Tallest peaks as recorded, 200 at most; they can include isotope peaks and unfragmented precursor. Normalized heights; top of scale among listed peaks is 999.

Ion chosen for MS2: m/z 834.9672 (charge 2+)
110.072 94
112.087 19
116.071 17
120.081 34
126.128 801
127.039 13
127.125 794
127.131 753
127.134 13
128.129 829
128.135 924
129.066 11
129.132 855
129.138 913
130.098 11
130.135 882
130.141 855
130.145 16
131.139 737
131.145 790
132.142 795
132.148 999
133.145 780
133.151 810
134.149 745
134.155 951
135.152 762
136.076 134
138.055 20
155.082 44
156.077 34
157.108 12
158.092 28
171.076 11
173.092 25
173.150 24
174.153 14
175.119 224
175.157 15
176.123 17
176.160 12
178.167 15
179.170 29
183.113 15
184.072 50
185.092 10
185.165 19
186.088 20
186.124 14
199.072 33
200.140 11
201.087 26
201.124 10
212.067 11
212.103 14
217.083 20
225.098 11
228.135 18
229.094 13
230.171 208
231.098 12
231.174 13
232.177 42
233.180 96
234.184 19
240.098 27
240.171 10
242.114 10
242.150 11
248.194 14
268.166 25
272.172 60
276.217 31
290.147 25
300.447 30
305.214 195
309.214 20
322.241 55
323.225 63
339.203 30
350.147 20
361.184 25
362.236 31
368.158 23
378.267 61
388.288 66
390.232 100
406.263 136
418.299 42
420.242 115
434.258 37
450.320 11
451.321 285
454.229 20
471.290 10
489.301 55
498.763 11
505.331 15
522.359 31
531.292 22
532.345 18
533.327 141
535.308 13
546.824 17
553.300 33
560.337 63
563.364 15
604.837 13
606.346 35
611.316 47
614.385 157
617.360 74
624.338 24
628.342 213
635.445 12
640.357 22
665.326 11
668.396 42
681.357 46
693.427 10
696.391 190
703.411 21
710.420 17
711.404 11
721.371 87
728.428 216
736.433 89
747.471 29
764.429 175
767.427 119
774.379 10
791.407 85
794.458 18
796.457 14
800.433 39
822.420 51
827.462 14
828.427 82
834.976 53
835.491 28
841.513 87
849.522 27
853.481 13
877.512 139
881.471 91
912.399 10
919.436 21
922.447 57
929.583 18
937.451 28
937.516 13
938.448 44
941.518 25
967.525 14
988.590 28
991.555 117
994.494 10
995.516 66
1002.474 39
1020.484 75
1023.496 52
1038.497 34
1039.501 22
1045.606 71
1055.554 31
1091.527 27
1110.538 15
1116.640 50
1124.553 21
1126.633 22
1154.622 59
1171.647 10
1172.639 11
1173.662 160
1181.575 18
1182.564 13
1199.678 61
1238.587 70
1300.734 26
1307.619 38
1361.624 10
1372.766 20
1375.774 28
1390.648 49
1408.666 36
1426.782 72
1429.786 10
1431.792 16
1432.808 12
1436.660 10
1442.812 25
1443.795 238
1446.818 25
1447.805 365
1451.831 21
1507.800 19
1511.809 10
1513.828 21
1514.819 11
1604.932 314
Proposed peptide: [TMTpro]-TM[Oxidation]AGFINYK[TMTpro]
Match confidence: almost certain, 99%
Molecular formula: C64[13C]14H123N13[15N]4O20S | Backbone bonds with an ion: 8 of 8 | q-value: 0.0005 | Protein's organism: Homo sapiens | Residues the ladder does not order: none
Peaks accounted for: 120.081: immonium F; 126.128: reporter; 127.125: reporter; 127.131: reporter; 127.134: reporter; 128.129: reporter; 128.135: reporter; 129.132: reporter; 129.138: reporter; 130.135: reporter; 130.141: reporter; 130.145: reporter; 131.139: reporter; 131.145: reporter; 132.142: reporter; 132.148: reporter; 133.145: reporter; 133.151: reporter; 134.149: reporter; 134.155: reporter; 135.152: reporter; 136.076: immonium Y; 305.214: intact tag; 378.267: a(1); 406.263: b(1); 451.321: y(1); 489.301: b(2)-64; 553.300: b(2); 560.337: b(3)-64; 614.385: y(2); 617.360: b(4)-64; 624.338: b(3); 681.357: b(4); 710.420: y(3)-18; 711.404: y(3)-17; 728.428: y(3); 764.429: b(5)-64; 800.433: a(5); 828.427: b(5); 841.513: y(4); 877.512: b(6)-64; 941.518: b(6); 988.590: y(5); 991.555: b(7)-64; 1045.606: y(6); 1055.554: b(7); 1116.640: y(7); 1154.622: b(8)-64; 1199.678: y(8)-64

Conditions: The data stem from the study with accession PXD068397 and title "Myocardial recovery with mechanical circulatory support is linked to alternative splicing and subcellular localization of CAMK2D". This one is from Homo sapiens. enzyme=trypsin. Spectrometer: Q Exactive HF-X. Note that fragments of known charge are reported as if singly charged.